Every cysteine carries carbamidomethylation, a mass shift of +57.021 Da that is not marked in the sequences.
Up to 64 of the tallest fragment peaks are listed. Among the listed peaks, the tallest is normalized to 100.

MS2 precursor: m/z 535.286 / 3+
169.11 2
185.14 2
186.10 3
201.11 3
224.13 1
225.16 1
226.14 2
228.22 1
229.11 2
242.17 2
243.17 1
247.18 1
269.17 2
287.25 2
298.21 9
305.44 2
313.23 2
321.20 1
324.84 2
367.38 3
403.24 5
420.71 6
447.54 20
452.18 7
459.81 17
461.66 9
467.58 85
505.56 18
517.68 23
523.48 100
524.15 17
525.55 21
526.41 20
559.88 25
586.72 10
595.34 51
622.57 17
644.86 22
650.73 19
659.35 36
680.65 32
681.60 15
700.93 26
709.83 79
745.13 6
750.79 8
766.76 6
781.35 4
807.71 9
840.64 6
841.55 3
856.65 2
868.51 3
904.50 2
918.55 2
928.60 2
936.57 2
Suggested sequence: ANTQAAEHILQEIR[Label:13C(6)15N(4)]
Estimated probability: 99%
Modifications: a heavy SILAC label on R14
Formula: C61[13C]6H112N18[15N]4O23
Monoisotopic mass: 1602.8353 Da
Bonds covered: 10 of 13
Taxon: Staphylococcus aureus
Measured neutral mass: 1602.836 Da
Order taken from the database: E7-H8, Q11-E12
Fragment assignments:
185.14 → y1
186.10 → b2
298.21 → y2
403.24 → b8-H2O++
459.81 → y7++ or b9-H2O++
524.15 → y8++
525.55 → b10++
559.88 → y9++
595.34 → y10++
644.86 → b12-H2O++
659.35 → y11++
700.93 → y12-H2O++
709.83 → y12++
766.76 → y13++
781.35 → y6

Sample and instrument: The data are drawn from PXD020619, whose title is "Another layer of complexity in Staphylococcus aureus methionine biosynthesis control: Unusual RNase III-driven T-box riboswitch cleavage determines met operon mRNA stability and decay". The sample was sourced from Staphylococcus aureus subsp. aureus str. Newman. Sample details: strain: Newman; material: cells; medium: chemically defined medium without methionine; treatment: methionine addition after methionine deprivation; dose: 10 mM methionine. The peptides result from digestion with trypsin. Fragment m/z values are accurate only to about 0.5.